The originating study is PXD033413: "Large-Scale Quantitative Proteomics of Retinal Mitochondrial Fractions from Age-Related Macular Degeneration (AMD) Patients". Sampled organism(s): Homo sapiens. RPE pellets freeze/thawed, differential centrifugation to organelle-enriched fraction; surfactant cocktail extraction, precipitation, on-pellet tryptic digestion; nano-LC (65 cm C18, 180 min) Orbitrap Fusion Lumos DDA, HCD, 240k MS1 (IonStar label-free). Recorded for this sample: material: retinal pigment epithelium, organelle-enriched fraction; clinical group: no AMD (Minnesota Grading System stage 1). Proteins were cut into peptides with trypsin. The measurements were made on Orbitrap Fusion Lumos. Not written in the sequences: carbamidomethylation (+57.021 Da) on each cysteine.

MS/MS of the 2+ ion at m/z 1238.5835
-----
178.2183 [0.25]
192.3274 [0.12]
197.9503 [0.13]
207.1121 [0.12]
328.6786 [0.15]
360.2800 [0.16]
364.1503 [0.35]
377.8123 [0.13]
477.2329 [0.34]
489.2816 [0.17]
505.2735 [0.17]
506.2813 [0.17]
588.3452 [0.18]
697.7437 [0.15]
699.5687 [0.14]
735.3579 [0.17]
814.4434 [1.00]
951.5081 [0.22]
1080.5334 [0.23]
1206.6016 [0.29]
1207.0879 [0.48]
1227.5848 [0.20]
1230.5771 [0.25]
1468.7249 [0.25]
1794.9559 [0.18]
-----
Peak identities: y(4) at 489.2816, y(5) at 588.3452, y(7) at 814.4434, y(8) at 951.5081, y(9) at 1080.5334, y(10) at 1227.5848, y(13) at 1468.7249, b(3) at 364.1503, b(4) at 477.2329, a(2) at 207.1121
Possible peptides:
* SFELLSESDGALM[Oxidation]EHPEVSQVR (90%)
Molecular formula: C105H166N28O39S
Calculated monoisotopic mass: 2475.1588 Da
Explained intensity: 51%
Backbone bonds with an ion: 9 of 21
Protein's organism: Homo sapiens